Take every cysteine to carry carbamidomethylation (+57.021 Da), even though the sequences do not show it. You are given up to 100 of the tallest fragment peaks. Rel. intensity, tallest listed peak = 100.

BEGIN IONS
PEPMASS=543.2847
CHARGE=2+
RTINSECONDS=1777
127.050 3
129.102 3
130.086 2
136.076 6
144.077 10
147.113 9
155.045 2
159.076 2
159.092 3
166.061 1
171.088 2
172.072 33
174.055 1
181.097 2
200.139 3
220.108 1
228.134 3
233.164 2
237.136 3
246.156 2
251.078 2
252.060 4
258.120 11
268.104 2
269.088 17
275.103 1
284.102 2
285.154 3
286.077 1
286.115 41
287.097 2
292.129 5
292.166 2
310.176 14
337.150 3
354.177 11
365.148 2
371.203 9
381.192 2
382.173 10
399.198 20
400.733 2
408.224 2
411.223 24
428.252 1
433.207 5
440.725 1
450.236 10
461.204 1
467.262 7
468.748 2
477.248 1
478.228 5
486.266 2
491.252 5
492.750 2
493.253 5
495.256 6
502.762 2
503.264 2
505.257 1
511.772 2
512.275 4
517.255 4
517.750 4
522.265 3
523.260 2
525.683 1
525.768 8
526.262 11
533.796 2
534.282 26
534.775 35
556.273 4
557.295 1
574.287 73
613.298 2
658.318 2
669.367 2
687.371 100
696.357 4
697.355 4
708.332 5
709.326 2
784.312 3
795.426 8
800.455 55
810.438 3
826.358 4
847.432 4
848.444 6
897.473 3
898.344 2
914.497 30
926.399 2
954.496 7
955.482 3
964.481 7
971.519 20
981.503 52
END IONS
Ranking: {"NGNIIYTYK": 0.99}
Modifications: none | Theoretical neutral mass: 1084.5553 Da | Error: -0.4 ppm | Intensity explained: 70% | Residues whose order the peaks leave open: none
Peak identities: y_1 147.113, y_2 310.176, y_3 411.223, y_4 574.287, y_5 687.371, y_6 800.455, y_6^2 400.733, y_7 914.497, y_8 971.519, y_8^2 486.266, b_2 172.072, b_3 286.115, b_4 399.198, y_1-H2O 129.102, y_1-NH3 130.086, y_2-H2O 292.166, y_4-H2O 556.273, y_5-H2O 669.367, y_7-NH3 897.473, y_8-NH3 954.496, b_2-NH3 155.045, b_3-H2O 268.104, b_3-NH3 269.088, b_4-H2O 381.192, b_4-NH3 382.173, b_5-NH3 495.256, b_6-NH3 658.318, a_2 144.077, a_3 258.120, a_4 371.203, p-H2O^2 534.282, p-NH3^2 534.775, NI-CO internal 200.139, NI internal 228.134, GNI internal 285.154, immonium Y 136.076

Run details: Sample conditions: run type: standard. Fragmented by HCD. Source: synthetic peptides.